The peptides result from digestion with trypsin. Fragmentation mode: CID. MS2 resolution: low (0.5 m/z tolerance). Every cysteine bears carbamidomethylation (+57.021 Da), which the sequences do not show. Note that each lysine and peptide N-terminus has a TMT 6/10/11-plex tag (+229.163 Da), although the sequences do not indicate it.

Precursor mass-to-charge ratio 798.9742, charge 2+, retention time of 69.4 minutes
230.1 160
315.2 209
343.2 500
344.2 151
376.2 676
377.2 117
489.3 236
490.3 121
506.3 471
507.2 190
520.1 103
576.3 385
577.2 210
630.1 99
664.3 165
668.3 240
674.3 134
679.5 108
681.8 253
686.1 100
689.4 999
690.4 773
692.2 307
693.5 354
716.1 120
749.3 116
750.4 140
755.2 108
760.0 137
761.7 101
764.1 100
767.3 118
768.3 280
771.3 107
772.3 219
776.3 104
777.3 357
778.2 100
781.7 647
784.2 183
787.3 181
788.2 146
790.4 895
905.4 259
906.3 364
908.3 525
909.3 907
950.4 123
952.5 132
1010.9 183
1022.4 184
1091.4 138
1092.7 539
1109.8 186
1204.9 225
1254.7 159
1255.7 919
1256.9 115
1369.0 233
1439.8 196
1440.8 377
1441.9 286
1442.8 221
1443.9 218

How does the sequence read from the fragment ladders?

The precursor is at m/z 798.9742, its charge is 2+, and its neutral mass is 1595.934 Da.

The y series is read from the C-terminus and starts from water plus a proton (19.018):
y1 376.2: +357.2 = K(+229.16)
y2 489.3: +113.1 = L/I
y3 576.3: +87.0 = S
y4 689.4: +113.1 = L/I
y6 905.4: +216.0 = a gap, perhaps D + T, or E + S
y8 1254.7: +349.3 = a gap, perhaps W + Y
Mass difference, last y ion to MH+: 342.2 = L/I with the terminal +229.16

Start at 1.007 (a proton) and follow the b series from the N-terminus:
b1 343.2: +342.2 = L/I with the terminal +229.16
b2 506.3: +163.1 = Y
b3 692.2: +185.9 = W
b5 908.3: +216.1 = a gap, perhaps D + T, or E + S

The steps fix LYW[gap 216.1]LSLK, where a mass stands for residues that they leave open. L = Leu or Ile.

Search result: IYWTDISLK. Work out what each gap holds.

TD weighs 216.075, for the gap of 216.1.
The whole peptide comes to 1595.933 Da, against 1595.934 measured.

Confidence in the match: 99%
Peak labels: a(1) at 315.2, b(1) at 343.2, y(1) at 376.2, y(1) iso1 at 377.2, y(2) at 489.3, b(2) at 506.3, b(2) iso1 at 507.2, y(3) at 576.3, a(3) at 664.3, b(3)-H2O at 674.3, y(4) at 689.4, b(3) at 692.2, y(6) at 905.4, b(5) at 908.3, y(7) or b(7)-NH3 at 1091.4, y(8) at 1254.7